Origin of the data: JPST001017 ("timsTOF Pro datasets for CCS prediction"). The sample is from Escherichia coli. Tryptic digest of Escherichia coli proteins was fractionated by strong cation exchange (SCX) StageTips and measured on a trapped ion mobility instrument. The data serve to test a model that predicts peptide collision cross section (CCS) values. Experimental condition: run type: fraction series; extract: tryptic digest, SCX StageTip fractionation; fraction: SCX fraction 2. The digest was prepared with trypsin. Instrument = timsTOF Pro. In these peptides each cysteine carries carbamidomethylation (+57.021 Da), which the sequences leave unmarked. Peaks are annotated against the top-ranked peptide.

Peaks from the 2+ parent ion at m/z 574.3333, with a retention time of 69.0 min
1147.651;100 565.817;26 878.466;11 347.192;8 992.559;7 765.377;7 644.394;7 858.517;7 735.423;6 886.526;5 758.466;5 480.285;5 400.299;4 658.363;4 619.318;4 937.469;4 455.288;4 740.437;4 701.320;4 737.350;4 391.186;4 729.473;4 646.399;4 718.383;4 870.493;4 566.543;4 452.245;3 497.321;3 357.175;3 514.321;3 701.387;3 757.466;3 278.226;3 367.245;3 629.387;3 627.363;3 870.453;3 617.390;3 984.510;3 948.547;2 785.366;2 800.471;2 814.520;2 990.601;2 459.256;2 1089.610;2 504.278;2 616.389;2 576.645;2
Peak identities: {"391.186": "y3", "480.285": "b4-NH3", "497.321": "b4", "504.278": "y4", "565.817": "parent-NH3++", "616.389": "a5", "627.363": "b5-NH3", "644.394": "b5", "729.473": "a6", "740.437": "b6-NH3", "757.466": "b6", "765.377": "y6", "858.517": "a7", "878.466": "y7", "886.526": "b7", "1147.651": "parent"}
Candidates:
#1 RLLNFLESR, very high, 99%
Mods: none | Elemental formula: C51H86N16O14 | Calculated mass: 1146.6509 Da | Precursor error: +1.0 ppm | Backbone bonds with an ion: 6 of 8 | Protein match: Probable phosphatase YcdX (ycdX, Q8X9J6) | Species: Escherichia coli | Measured neutral mass: 1146.652 Da | Order not fixed by the main ion series: R1-L2, S8-R9